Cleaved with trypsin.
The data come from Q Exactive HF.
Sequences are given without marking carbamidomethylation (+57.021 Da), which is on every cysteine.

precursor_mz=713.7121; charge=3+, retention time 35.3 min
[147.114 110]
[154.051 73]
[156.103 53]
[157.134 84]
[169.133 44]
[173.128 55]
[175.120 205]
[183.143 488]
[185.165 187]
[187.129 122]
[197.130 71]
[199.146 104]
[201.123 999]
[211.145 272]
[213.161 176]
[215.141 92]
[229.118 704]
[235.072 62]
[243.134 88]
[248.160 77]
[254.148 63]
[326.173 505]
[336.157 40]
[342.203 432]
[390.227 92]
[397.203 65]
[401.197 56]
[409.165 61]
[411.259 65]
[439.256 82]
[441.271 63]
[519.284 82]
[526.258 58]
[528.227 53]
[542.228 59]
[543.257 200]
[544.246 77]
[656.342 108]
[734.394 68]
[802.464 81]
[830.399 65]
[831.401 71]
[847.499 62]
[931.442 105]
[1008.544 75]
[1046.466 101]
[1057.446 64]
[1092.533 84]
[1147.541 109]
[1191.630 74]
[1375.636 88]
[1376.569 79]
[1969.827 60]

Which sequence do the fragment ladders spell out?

The precursor ion at m/z 713.7121 carries charge 3+, so its neutral mass is 2138.114 Da.

For the y series, read from the C-terminus and start from water plus a proton (19.018):
y1 147.114: +128.096 = K
y2 248.160: +101.046 = T
y4 390.227: +142.067 = perhaps A + A
y5 519.284: +129.057 = E
y6 656.342: +137.058 = H
y8 830.399: +174.057 = perhaps S + S
y9 931.442: +101.043 = T
y10 1046.466: +115.024 = D
y? 1375.636: +329.170 = residues left unassigned
Gap from the last y ion to MH+: 763.49 = residues left unassigned

b series, read from the N-terminus, starting from a proton (1.007):
b2 229.118: +228.111 = perhaps D + L/I, or E + V, or M + P (order unknown)
b3 342.203: +113.085 = L/I
b4 441.271: +99.068 = V

Between the cleavages of b 441.271 and y 1375.636, by the precursor mass: 323.22 = residues left unassigned

So far the sequence reads [gap 228.111]LV[gap 323.22][gap 329.170]DT[gap 174.057]HE[gap 142.067]TK, with masses in place of the unread parts. Mass does not tell L from I, so L stands for either.

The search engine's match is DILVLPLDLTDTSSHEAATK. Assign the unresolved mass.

228.111 = DI (calculated 228.111)
323.22 = LPL (calculated 323.221)
329.170 = DLT (calculated 329.159)
174.057 = SS (calculated 174.064)
142.067 = AA (calculated 142.074)
The peptide's calculated mass is 2138.111 Da.

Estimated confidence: 99%
Ion assignments: 147.114 = y_1; 248.160 = y_2; 390.227 = y_4; 519.284 = y_5; 656.342 = y_6; 830.399 = y_8; 931.442 = y_9; 1046.466 = y_10; 1147.541 = y_11; 1375.636 = y_13; 229.118 = b_2; 342.203 = b_3; 441.271 = b_4; 201.123 = a_2; 185.165 = LV-CO internal; 211.145 = LP internal; 213.161 = LV internal; 326.173 = PLD internal; 439.256 = LPLD internal